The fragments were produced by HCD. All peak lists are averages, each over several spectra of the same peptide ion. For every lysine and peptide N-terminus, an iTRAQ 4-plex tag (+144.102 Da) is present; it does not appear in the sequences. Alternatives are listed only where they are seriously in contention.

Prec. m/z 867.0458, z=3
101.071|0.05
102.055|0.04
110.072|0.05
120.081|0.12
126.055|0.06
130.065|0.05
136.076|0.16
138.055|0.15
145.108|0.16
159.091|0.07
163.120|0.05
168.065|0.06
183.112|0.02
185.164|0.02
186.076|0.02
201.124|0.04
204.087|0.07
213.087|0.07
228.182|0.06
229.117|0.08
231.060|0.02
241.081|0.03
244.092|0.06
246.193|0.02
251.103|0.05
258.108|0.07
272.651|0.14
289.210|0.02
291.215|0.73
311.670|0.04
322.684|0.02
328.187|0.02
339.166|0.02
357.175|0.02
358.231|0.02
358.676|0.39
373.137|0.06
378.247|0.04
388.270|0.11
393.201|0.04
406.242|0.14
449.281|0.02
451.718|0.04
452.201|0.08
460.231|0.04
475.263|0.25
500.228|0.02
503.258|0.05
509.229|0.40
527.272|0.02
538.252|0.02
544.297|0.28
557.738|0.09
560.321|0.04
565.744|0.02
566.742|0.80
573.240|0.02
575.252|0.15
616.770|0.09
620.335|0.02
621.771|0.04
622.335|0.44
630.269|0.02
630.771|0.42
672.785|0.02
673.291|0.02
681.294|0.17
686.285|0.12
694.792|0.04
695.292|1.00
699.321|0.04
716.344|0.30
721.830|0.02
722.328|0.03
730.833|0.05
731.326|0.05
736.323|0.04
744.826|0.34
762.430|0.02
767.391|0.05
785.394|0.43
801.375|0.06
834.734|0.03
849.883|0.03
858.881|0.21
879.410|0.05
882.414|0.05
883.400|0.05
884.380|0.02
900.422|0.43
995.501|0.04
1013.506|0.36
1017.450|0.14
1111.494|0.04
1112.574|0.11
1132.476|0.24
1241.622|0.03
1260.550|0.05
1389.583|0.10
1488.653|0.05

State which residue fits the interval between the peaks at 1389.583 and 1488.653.
They sit 99.070 apart, and that matches valine (V) (residue mass 99.068).

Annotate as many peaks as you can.
101.071,imm(Q)
102.055,imm(E)
120.081,imm(F)
136.076,imm(Y)
145.108,cleaved tag
159.091,imm(W)
201.124,int(EV-CO)
229.117,int(EV)
231.060,int(DD)
244.092,int(DQ)
258.108,int(QE)
272.651,b4^2
291.215,y1
311.670,y4-H3PO4^2
328.187,int(VLD)
339.166,int(QEV-H2O)
357.175,int(QEV)
358.231,b2
358.676,b6^2
373.137,int(DQE)
393.201,y5-H3PO4^2
406.242,y2
451.718,b7^2
475.263,y3-H3PO4
500.228,b8-H2O^2
509.229,b8^2
527.272,b4-NH3
544.297,b4
557.738,b9-H2O^2
566.742,b9^2
573.240,y3
621.771,b10-H2O^2
622.335,y4-H3PO4
630.771,b10^2
686.285,b11-H2O^2
695.292,b11^2
699.321,b6-NH3
716.344,b6
744.826,b12^2
785.394,y5-H3PO4
801.375,b13^2
849.883,b14-H2O^2
858.881,b14^2
900.422,y6-H3PO4
1013.506,y7-H3PO4
1017.450,b8
1112.574,y8-H3PO4
1132.476,b9
1241.622,y9-H3PO4
1389.583,b11
1488.653,b12

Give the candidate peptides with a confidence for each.
GRADGDWDDQEVLDYFS(ph)DK - near certain

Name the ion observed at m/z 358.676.
Identity of m/z 358.676: b6^2 - the first 6 residues (GRADGD), charge 2+.

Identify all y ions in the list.
y1, y2 and y3.